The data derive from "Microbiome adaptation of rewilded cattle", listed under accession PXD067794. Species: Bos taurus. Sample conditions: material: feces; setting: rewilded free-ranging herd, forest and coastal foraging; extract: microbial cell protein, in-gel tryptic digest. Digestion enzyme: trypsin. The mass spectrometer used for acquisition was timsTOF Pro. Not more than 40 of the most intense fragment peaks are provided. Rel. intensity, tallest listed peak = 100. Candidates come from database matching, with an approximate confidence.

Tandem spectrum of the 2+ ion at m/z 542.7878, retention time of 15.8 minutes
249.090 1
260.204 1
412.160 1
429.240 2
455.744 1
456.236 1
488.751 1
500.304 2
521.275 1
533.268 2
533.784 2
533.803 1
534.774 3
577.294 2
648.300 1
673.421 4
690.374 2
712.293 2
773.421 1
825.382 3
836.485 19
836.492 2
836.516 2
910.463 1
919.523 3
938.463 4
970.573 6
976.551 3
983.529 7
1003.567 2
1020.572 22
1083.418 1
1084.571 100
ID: TM(ox)YGKDLIK
Conf.: 99%
Molecular formula: C48H81N11O15S | Theoretical neutral mass: 1083.5634 Da | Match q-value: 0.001 | Taxon: Bos taurus | Precursor neutral mass: 1083.561 Da
Identified fragments: 673.421 is y(6), 836.485 is y(7), 983.529 is y(8), 249.090 is b(2), 412.160 is b(3), 712.293 is b(6), 825.382 is b(7), 938.463 is b(8), 919.523 is y(8)-CH4SO, 533.268 is b(5)-CH4SO, 648.300 is b(6)-CH4SO, 910.463 is a(8), 533.784 is p-H2O^2+, 1084.571 is p